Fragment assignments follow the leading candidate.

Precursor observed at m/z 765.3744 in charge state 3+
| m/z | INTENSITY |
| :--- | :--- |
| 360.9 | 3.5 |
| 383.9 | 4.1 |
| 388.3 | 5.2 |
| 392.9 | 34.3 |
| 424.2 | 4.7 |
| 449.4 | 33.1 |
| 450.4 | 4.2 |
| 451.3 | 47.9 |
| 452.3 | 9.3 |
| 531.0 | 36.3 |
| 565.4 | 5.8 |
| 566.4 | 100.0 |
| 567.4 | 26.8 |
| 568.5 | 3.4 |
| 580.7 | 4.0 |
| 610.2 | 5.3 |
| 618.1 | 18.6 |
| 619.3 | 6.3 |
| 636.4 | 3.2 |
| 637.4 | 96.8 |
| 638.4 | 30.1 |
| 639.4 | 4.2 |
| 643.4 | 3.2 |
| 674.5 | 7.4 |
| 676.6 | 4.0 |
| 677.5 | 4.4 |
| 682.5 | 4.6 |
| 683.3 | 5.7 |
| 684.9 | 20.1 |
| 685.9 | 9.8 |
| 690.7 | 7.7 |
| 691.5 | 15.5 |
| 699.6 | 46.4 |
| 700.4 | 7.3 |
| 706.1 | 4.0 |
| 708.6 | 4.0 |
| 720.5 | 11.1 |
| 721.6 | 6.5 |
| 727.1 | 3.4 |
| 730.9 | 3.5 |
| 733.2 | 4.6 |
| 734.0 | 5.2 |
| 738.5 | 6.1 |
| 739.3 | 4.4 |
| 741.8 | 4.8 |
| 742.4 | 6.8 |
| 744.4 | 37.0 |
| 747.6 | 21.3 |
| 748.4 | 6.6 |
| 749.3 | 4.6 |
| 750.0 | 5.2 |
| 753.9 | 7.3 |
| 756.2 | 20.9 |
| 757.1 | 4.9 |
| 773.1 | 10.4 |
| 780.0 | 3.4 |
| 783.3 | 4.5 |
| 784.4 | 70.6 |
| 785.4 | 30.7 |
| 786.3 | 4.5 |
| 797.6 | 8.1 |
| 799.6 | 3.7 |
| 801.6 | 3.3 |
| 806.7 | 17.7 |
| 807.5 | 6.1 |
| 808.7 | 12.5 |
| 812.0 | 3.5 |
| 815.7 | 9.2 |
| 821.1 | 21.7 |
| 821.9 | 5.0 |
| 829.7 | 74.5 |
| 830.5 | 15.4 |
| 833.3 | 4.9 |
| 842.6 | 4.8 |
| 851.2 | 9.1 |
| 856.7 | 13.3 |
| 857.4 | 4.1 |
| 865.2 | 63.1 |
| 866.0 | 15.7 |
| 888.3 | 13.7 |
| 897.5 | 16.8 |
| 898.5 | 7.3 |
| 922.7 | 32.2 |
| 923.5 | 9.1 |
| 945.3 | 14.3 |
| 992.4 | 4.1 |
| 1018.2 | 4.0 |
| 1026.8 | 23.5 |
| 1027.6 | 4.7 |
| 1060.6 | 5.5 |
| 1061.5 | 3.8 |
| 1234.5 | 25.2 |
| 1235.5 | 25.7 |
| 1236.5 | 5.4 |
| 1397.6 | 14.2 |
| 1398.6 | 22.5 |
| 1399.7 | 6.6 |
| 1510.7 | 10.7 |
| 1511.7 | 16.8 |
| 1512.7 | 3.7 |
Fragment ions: 392.9: y4²⁺ | 449.4: y5²⁺ | 451.3: y1 | 452.3: y1 isotope | 531.0: y6²⁺ | 566.4: y2 | 567.4: y2 isotope | 618.1: b10²⁺ | 637.4: y3 | 638.4: y3 isotope | 683.3: b5 | 684.9: y14³⁺ | 699.6: b11²⁺ | 706.1: y9²⁺ | 756.2: b12²⁺ | 784.4: y4 | 785.4: y4 isotope | 797.6: y11-H2O²⁺ | 806.7: y11²⁺ | 829.7: b13²⁺ | 865.2: b14²⁺ | 888.3: y12²⁺ | 897.5: y5 | 898.5: y5 isotope | 922.7: b15²⁺ | 945.3: y13²⁺ | 1026.8: y14²⁺ | 1060.6: y6 | 1061.5: y6 isotope | 1234.5: b10 | 1397.6: b11 | 1510.7: b12
Suggested sequence: LEYNYNSHNVYIM(ox)ADK(tmtpro)
ID confidence: near certain, 99%
Mods: oxidation on M13 and a TMTpro tag on K16
Elemental formula: C96[13C]7H153N23[15N]2O32S
Calculated mass: 2293.1010 Da
Precursor error: +0.2 ppm
Matched intensity: 65%
Backbone bonds with an ion: 11 of 15
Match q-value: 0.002
Taxon: Aequorea victoria
Observed mass: 2293.101 Da
Order taken from the database: L1-E2, N6-S7, H8-V10

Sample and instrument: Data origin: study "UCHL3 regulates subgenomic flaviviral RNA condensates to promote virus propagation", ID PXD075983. The sample material stems from Homo sapiens. Conditions of this sample: strain: HEK293; material: streptavidin pulldown of cell lysate; extract: biotinylated proteins (BASU proximity labelling, streptavidin enrichment); mixed conditions: ZIKV sfRNA-BoxB or control RNA motif, Zika virus or mock infection. Protein digestion was performed with trypsin. Instrument: Q Exactive HF; fragmentation: CID. The fragment scans are low resolution (about ±0.5 m/z).